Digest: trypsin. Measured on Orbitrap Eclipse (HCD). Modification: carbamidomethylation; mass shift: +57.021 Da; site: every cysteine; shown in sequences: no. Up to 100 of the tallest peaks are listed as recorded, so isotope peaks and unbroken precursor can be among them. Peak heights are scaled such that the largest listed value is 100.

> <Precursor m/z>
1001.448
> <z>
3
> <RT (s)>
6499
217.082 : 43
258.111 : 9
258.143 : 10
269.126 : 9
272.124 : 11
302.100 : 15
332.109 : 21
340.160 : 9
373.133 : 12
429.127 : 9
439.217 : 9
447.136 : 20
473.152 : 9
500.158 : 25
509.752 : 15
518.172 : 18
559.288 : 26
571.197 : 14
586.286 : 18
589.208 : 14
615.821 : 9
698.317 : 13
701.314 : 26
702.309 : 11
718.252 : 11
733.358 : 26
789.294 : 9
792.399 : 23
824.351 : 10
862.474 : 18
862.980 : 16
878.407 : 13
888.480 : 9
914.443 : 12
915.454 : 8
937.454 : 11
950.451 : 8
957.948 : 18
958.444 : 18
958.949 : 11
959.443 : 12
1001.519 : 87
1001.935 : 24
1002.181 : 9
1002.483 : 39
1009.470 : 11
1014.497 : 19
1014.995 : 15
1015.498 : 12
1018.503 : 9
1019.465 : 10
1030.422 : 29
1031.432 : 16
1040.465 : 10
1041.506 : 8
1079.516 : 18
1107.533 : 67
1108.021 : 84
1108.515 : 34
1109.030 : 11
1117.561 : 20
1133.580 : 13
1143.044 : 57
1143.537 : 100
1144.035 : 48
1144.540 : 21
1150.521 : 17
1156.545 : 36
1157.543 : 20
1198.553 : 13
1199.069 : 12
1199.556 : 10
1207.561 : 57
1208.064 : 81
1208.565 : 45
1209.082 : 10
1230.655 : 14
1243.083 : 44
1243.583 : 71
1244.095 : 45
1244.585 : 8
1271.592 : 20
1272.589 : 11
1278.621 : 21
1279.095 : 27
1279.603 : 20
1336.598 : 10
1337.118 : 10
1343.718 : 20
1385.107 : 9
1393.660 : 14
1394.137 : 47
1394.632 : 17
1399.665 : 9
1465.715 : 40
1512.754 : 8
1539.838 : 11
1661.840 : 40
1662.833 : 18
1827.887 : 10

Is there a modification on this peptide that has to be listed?
Nope.

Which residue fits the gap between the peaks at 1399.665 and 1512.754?
The separation is 113.089, consistent with leucine or isoleucine (L/I) at residue mass 113.084.

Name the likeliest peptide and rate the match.
SEDDAAEAGELSGEELKQIAEEDFYEK - firm

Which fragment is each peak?
439.217 (y(3)); 586.286 (y(4)); 701.314 (y(5)); 1030.422 (y(8)); 1143.537 (y(9)); 1271.592 (y(10)); 1399.665 (y(11)); 1512.754 (y(12)); 1827.887 (y(15)); 914.443 (y(15)^2+); 957.948 (y(16)^2+); 1014.497 (y(17)^2+); 1107.533 (y(19)^2+); 1143.044 (y(20)^2+); 1207.561 (y(21)^2+); 1243.083 (y(22)^2+); 1278.621 (y(23)^2+); 217.082 (b(2)); 332.109 (b(3)); 447.136 (b(4)); 518.172 (b(5)); 589.208 (b(6)); 718.252 (b(7)); 789.294 (b(8)); 258.143 (y(2)-H2O); 1198.553 (y(21)-H2O^2+); 1385.107 (y(25)-NH3^2+); 429.127 (b(4)-H2O); 500.158 (b(5)-H2O); 571.197 (b(6)-H2O); 272.124 (AAE internal); 302.100 (DDA internal); 373.133 (DDAA internal); 958.444 (y(16)^2+ iso1); 958.949 (y(16)^2+ iso2); 959.443 (y(16)^2+ iso3); 1014.995 (y(17)^2+ iso1); 1015.498 (y(17)^2+ iso2); 1031.432 (y(8) iso1); 1144.540 (y(9) iso1); 1208.064 (y(21)^2+ iso1); 1208.565 (y(21)^2+ iso2); 1243.583 (y(22)^2+ iso1); 1244.095 (y(22)^2+ iso2); 1272.589 (y(10) iso1)

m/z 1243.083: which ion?
The ion observed at m/z 1243.083 is y(22)^2+. It represents the last 22 residues (AEAGELSGEELKQIAEEDFYEK), charge 2+.

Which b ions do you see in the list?
b2, b3, b4, b5, b6, b7 and b8.